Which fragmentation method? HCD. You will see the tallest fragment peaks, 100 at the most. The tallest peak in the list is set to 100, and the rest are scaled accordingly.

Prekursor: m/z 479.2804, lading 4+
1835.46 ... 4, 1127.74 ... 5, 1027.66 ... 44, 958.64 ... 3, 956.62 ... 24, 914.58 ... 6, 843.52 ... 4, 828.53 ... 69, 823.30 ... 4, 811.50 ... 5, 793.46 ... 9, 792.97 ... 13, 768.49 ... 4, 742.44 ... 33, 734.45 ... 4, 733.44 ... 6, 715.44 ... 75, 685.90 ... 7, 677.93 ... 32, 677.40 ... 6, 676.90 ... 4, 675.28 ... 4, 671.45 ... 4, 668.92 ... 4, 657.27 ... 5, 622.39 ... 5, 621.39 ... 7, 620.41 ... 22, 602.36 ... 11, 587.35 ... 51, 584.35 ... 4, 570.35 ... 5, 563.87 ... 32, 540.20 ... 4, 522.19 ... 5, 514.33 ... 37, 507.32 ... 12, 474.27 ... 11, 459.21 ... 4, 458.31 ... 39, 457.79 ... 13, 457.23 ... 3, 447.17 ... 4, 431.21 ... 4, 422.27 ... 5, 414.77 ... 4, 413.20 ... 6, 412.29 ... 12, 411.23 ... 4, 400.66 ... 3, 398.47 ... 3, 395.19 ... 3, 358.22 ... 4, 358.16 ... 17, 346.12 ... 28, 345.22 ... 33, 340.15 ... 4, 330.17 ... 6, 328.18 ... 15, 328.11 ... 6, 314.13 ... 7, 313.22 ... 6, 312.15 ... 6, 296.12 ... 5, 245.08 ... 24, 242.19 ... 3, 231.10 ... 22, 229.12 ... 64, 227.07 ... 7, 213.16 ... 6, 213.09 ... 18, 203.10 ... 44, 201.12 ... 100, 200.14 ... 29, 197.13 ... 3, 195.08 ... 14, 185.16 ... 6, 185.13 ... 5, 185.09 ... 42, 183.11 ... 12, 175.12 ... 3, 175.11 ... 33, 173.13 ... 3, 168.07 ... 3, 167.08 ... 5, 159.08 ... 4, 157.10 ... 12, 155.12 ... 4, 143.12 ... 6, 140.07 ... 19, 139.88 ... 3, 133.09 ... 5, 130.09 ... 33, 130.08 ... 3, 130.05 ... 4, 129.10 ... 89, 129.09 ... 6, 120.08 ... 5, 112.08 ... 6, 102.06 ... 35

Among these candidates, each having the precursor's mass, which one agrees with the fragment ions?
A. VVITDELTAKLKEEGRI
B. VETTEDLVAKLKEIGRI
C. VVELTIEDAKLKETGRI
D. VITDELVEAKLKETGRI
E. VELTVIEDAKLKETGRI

Best fit: B
Series b and y, matched ions: 2 for A, 19 for B, 2 for C, 2 for D and 2 for E.

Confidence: very strong, 99%
Ions assigned: 345.22 y3, 458.31 y4, 587.35 y5, 715.44 y6, 358.22 y6^2, 828.53 y7, 414.77 y7^2, 956.62 y8, 1027.66 y9, 514.33 y9^2, 563.87 y10^2, 620.41 y11^2, 677.93 y12^2, 742.44 y13^2, 792.97 y14^2, 229.12 b2, 330.17 b3, 431.21 b4, 675.28 b6, 811.50 y7-NH3, 668.92 y12-H2O^2, 733.44 y13-H2O^2, 312.15 b3-H2O, 413.20 b4-H2O, 657.27 b6-H2O, 201.12 a2, 175.11 internal TT-CO, 185.09 internal TT-H2O, 185.16 internal LV-CO, 200.14 internal AK, 203.10 internal TT, 213.09 internal ET-H2O, 213.16 internal LV, 227.07 internal ED-H2O, 231.10 internal ET, 242.19 internal KL, 245.08 internal ED, 313.22 internal AKL, 328.11 internal TED-H2O, 328.18 internal DLV, 340.15 internal EDL-H2O, 346.12 internal TED, 358.16 internal EDL, 412.29 internal LVAK, 447.17 internal TTED, 457.23 internal EDLV, 459.21 internal TEDL, 102.06 imm(E)